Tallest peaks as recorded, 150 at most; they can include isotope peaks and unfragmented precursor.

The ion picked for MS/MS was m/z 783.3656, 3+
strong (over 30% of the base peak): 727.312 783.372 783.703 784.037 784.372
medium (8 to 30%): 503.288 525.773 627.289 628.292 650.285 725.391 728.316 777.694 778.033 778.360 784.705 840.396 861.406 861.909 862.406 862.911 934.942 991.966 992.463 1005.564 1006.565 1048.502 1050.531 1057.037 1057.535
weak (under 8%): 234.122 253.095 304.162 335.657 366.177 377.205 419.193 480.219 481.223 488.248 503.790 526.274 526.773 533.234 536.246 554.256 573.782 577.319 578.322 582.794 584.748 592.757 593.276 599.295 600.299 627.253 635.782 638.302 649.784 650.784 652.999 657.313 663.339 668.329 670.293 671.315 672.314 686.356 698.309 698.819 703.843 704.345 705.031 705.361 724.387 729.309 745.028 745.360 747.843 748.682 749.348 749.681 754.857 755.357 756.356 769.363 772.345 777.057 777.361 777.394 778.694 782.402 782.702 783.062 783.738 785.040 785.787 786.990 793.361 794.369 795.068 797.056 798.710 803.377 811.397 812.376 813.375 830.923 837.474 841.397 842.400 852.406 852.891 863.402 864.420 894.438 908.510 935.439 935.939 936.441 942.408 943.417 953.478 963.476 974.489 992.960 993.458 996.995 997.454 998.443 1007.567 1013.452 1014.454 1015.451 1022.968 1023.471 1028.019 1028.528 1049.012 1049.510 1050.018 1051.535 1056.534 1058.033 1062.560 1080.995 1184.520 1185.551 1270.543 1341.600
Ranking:
1. DHINFPSMAGNNPLIGHNDER, probability 99%
Mods: none
Error: -0.6 ppm
Explained intensity: 73%
Measured neutral mass: 2347.075 Da
Residues whose order the peaks leave open: P6-S7, G10-N11, E20-R21
Fragment matches:
mz,ion
783.703,parent 3+ 13C
783.372,parent 3+
784.037,parent 3+ 13C2
784.372,parent 3+ 13C3
727.312,y6
627.289,b5
861.909,y16 2+ 13C
861.406,y16 2+
777.694,parent-NH3 3+
778.033,parent-NH3 3+ 13C
840.396,y7
991.966,y18 2+
628.292,b5 13C
778.360,parent-NH3 3+ 13C2
934.942,y17 2+
992.463,y18 2+ 13C
862.406,y16 2+ 13C2
728.316,y6 13C
1050.531,y9
862.911,y16 2+ 13C3
525.773,y9 2+
650.285,b12 2+ 13C
1048.502,y19 2+
649.784,b12 2+
1049.012,y19 2+ 13C
253.095,b2
841.397,y7 13C
670.293,y5
304.162,y2
1049.510,y19 2+ 13C2
935.439,y17 2+ 13C
582.794,y10 2+
1051.535,y9 13C
526.274,y9 2+ 13C
698.309,b13 2+
778.694,parent-NH3 3+ 13C3
366.177,b3
992.960,y18 2+ 13C2
480.219,b4
745.360,y20 3+ 13C
704.345,y13 2+ 13C
668.329,y12 2+
993.458,y18 2+ 13C3
533.234,y4
1023.471,b19 2+ 13C
1022.968,b19 2+
777.361,parent-H2O 3+
852.406,y16-H2O 2+
599.295,a5
650.784,b12 2+ 13C2
1014.454,b19-NH3 2+
745.028,y20 3+
1184.520,b11
935.939,y17 2+ 13C2
703.843,y13 2+
793.361,b7-H2O
852.891,y16-NH3 2+
936.441,y17 2+ 13C3
811.397,b15 2+
754.857,b14 2+
419.193,y3
1013.452,b9
573.782,y10-H2O 2+
1050.018,y19 2+ 13C3
592.757,b11 2+
481.223,b4 13C
769.363,y14 2+
526.773,y9 2+ 13C2
842.400,y7 13C2
942.408,b8
953.478,y8

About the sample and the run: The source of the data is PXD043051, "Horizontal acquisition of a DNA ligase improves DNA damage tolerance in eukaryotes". Taxon: Adineta vaga. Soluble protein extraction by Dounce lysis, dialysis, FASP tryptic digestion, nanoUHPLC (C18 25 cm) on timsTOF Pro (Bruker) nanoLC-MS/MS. Sample conditions: material: whole animal soluble protein extract. Digestion protease: trypsin. The instrument was timsTOF Pro.